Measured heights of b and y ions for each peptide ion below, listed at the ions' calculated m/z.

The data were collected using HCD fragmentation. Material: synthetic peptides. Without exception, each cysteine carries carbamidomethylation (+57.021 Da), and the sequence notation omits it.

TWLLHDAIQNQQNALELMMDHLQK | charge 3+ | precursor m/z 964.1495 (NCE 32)
147.113;18(y1) 275.171;16(y2) 288.134;100(b2) 388.255;19(y3)
401.218;50(b3) 525.314;66(y4) 596.809;13(b10++) 640.341;37(y5)
651.361;20(b5) 660.838;11(b11++) 724.868;20(b12++) 766.388;35(b6)
771.382;41(y6) 781.889;14(b13++) 817.408;51(b14++) 837.425;83(b7)
902.422;73(y7) 950.509;88(b8) 1015.506;74(y8) 1027.511;10(y17++)
1078.568;75(b9) 1144.549;81(y9) 1189.073;17(y20++) 1192.611;30(b10)
1257.633;52(y10) 1320.670;23(b11) 1328.670;40(y11) 1442.713;29(y12)

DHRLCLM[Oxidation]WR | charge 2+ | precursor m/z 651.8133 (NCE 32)
175.119;6(y1) 253.093;4(b2) 361.198;1(y2) 409.194;1(b3)
525.770;1(y7++) 594.300;100(y8++) 894.432;3(y6)

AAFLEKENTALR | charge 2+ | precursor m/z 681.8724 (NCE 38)
143.081;15(b2) 175.119;29(y1) 288.203;6(y2) 290.150;68(b3)
359.240;8(y3) 403.234;6(b4) 416.238;16(y7++) 460.288;10(y4)
480.759;6(y8++) 532.277;2(b5) 537.301;12(y9++) 574.331;38(y5)
610.835;12(y10++) 646.354;5(y11++) 703.373;67(y6) 789.414;2(b7)
831.468;83(y7) 960.511;100(y8) 1073.595;44(y9) 1220.663;13(y10)

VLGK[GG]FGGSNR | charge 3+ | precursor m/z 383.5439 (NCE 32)
175.119;7(y1) 213.160;7(b2) 289.162;3(y2) 376.194;4(y3)
433.215;15(y4) 440.225;6(y7++) 468.736;2(y8++) 490.237;71(y5)
525.278;1(y9++) 637.305;100(y6) 879.443;5(y7) 936.465;6(y8)

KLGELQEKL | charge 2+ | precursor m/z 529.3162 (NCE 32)
132.102;12(y1) 242.186;23(b2) 260.197;58(y2) 389.239;23(y3)
428.250;8(b4) 463.769;8(b8++) 517.298;15(y4) 541.334;23(b5)
630.382;19(y5) 669.393;27(b6) 759.425;4(y6) 798.436;73(b7)
816.446;100(y7) 926.531;12(b8) 929.530;58(y8)